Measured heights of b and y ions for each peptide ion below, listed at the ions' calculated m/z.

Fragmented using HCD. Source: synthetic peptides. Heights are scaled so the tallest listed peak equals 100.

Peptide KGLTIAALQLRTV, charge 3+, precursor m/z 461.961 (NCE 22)
118.086:2 <y1>;
219.134:4 <y2>;
244.663:3 <y4++>;
292.692:10 <b6++>;
308.692:11 <y5++>;
328.211:16 <b7++>;
365.235:19 <y6++>;
375.235:18 <y3>;
384.753:12 <b8++>;
400.255:3 <b4>;
400.753:3 <y7++>;
436.272:2 <y8++>;
448.782:4 <b9++>;
488.319:67 <y4>;
513.340:15 <b5>;
583.374:11 <b11++>;
584.377:31 <b6>;
616.378:84 <y5>;
633.898:6 <b12++>;
655.414:100 <b7>;
729.462:13 <y6>;
768.498:19 <b8>;
800.499:6 <y7>;
871.536:1 <y8>;
896.556:5 <b9>

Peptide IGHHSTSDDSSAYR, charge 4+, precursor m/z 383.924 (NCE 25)
169.595:2 <y2++>;
171.113:3 <b2>;
175.119:19 <y1>;
205.113:7 <y3++>;
248.629:7 <y4++>;
308.172:3 <b3>;
317.159:3 <b6++>;
338.182:88 <y2>;
360.675:5 <b7++>;
409.219:100 <y3>;
418.188:43 <b8++>;
445.231:5 <b4>;
475.702:81 <b9++>;
496.251:57 <y4>;
501.212:8 <y9++>;
519.218:19 <b10++>;
532.263:3 <b5>;
544.728:18 <y10++>;
562.734:2 <b11++>;
583.283:5 <y5>;
633.310:3 <b6>;
720.342:2 <b7>;
835.369:5 <b8>;
950.396:6 <b9>

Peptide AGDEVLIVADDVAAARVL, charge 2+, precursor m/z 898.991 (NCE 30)
129.066:2 <b2>;
231.170:1 <y2>;
244.093:21 <b3>;
373.135:35 <b4>;
387.271:13 <y3>;
458.309:13 <y4>;
472.204:46 <b5>;
529.346:17 <y5>;
585.288:61 <b6>;
600.383:18 <y6>;
698.372:27 <b7>;
797.440:8 <b8>;
814.478:21 <y8>;
868.477:2 <b9>;
929.505:34 <y9>;
1000.542:82 <y10>;
1099.611:100 <y11>;
1212.695:53 <y12>;
1325.779:39 <y13>;
1424.847:4 <y14>

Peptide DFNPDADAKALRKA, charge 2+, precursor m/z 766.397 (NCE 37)
218.150:6 <y2>;
263.103:50 <b2>;
374.251:12 <y3>;
377.146:13 <b3>;
379.256:8 <y7++>;
436.769:6 <y8++>;
472.288:21 <y9++>;
487.335:18 <y4>;
529.801:13 <y10++>;
558.372:43 <y5>;
578.328:79 <y11++>;
635.349:19 <y12++>;
686.467:24 <y6>;
757.504:74 <y7>;
872.531:33 <y8>;
943.568:55 <y9>;
1058.595:34 <y10>;
1155.648:100 <y11>;
1269.691:6 <y12>

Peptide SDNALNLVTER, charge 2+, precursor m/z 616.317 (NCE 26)
175.119:6 <y1>;
203.066:10 <b2>;
304.162:6 <y2>;
317.109:23 <b3>;
388.146:38 <b4>;
405.209:39 <y3>;
501.230:12 <b5>;
504.278:43 <y4>;
515.288:5 <y9++>;
615.273:3 <b6>;
617.362:31 <y5>;
728.357:6 <b7>;
731.405:100 <y6>;
844.489:66 <y7>;
915.526:25 <y8>;
1029.569:11 <y9>

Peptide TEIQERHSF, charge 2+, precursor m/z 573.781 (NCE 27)
166.086:7 <y1>;
231.098:100 <b2>;
253.118:30 <y2>;
344.182:14 <b3>;
390.177:11 <y3>;
402.193:8 <y6++>;
447.725:36 <b7++>;
458.735:92 <y7++>;
472.240:5 <b4>;
491.241:70 <b8++>;
523.257:19 <y8++>;
546.278:24 <y4>;
601.283:6 <b5>;
675.321:39 <y5>;
757.384:23 <b6>;
803.379:88 <y6>;
894.443:36 <b7>;
916.464:90 <y7>;
1045.506:4 <y8>

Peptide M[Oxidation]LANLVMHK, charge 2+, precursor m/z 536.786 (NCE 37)
147.113:25 <y1>;
261.127:63 <b2>;
284.172:100 <y2>;
332.164:37 <b3>;
371.207:2 <y6++>;
406.726:3 <y7++>;
415.212:69 <y3>;
446.207:8 <b4>;
463.268:2 <y8++>;
514.281:37 <y4>;
559.291:9 <b5>;
627.365:22 <y5>;
658.359:3 <b6>;
741.408:45 <y6>;
789.400:3 <b7>;
812.445:87 <y7>;
925.529:13 <y8>

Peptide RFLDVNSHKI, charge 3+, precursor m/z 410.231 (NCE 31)
132.102:3 <y1>;
242.648:1 <y4++>;
260.197:9 <y2>;
299.669:2 <y5++>;
304.177:18 <b2>;
349.203:2 <y6++>;
397.256:7 <y3>;
417.261:19 <b3>;
484.288:8 <y4>;
532.288:100 <b4>;
549.296:3 <b9++>;
598.331:10 <y5>;
631.356:9 <b5>;
697.399:1 <y6>;
745.399:3 <b6>;
832.431:2 <b7>

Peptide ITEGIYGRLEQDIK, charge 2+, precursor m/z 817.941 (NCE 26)
147.113:32 <y1>;
215.139:10 <b2>;
260.197:100 <y2>;
375.224:11 <y3>;
401.203:14 <b4>;
503.282:14 <y4>;
514.287:11 <b5>;
617.843:3 <y10++>;
632.325:3 <y5>;
646.354:27 <y11++>;
688.346:43 <b12++>;
710.875:21 <y12++>;
744.888:5 <b13++>;
761.399:32 <y13++>;
958.532:14 <y8>;
1121.595:25 <y9>;
1132.600:17 <b10>;
1260.658:13 <b11>;
1291.700:5 <y11>;
1375.685:98 <b12>;
1420.743:5 <y12>;
1488.769:24 <b13>

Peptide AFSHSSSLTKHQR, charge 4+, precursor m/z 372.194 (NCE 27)
175.119:16 <y1>;
219.113:5 <b2>;
220.622:41 <y3++>;
284.669:8 <y4++>;
303.178:17 <y2>;
335.193:10 <y5++>;
391.735:7 <y6++>;
394.211:88 <y10+++>;
423.222:100 <y11+++>;
435.251:12 <y7++>;
440.236:63 <y3>;
472.244:44 <y12+++>;
478.767:20 <y8++>;
522.283:81 <y9++>;
568.331:21 <y4>;
590.813:21 <y10++>;
634.329:13 <y11++>;
669.379:24 <y5>;
782.463:6 <y6>

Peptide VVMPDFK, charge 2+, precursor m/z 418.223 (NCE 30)
147.113:12 <y1>;
199.144:59 <b2>;
253.634:2 <y4++>;
294.181:88 <y2>;
319.154:2 <y5++>;
409.208:18 <y3>;
506.261:100 <y4>;
637.301:88 <y5>;
736.370:23 <y6>